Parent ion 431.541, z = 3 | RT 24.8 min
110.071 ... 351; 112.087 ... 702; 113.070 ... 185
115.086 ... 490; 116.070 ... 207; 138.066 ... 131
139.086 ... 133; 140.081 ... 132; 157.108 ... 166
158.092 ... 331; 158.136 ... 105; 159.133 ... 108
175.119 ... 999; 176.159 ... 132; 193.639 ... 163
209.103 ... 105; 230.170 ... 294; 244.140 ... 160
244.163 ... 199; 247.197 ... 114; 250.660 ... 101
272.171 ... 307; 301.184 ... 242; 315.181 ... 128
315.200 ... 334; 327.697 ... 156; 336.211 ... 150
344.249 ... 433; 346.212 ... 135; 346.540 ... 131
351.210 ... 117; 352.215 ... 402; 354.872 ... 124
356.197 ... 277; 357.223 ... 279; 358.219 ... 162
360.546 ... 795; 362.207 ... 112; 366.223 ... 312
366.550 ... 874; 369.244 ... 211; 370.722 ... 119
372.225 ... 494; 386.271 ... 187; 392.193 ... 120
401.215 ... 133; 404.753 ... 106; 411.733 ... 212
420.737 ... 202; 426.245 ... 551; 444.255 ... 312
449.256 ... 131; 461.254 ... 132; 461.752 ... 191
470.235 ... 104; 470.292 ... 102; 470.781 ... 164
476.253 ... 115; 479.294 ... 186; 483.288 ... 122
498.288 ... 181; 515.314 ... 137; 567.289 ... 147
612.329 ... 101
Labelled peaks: Imm-R-NH3 = 112.09, y(1)-H2O+ = 157.11, y(1)-NH3+ = 158.09, y(1)+ = 175.12, b(1)++ = 193.64, intact tag = 230.17, y(2)-H3PO4+ = 244.14, b(3)-NH3++ = 327.70, b(3)++ = 336.21, y(3)-H3PO4+ = 357.22, b(4)-H3PO4++ = 370.72, b(1)+ = 386.27, b(5)++ = 476.25, b(2)-NH3+ = 498.29, b(2)+ = 515.31
Candidate: [TMT6plex]-RERS[Phospho]LS[Phospho]R
How sure: confident, 99%
Modified residues: a TMT 6/10/11-plex tag on the N-terminus, phosphorylation on S4 and phosphorylation on S6
Molecular formula: C43[13C]4H88N17[15N]O20P2
Monoisotopic mass: 1291.6002 Da
Backbone bonds with an ion: 5 of 6
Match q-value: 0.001
Protein match: Serine/arginine-rich splicing factor 3 (SRSF3, P84103)
Position in protein: 135-141
Measured neutral mass: 1291.601 Da
Residues the ladder does not order: S4-L5

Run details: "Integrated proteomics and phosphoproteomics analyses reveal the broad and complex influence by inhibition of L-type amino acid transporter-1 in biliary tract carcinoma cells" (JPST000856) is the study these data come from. The sample originates from Homo sapiens. Sample conditions: strain: KKU-100; material: biliary tract cancer cells; extract: IMAC phosphopeptide enrichment. Digested with trypsin. Acquisition instrument: Q Exactive.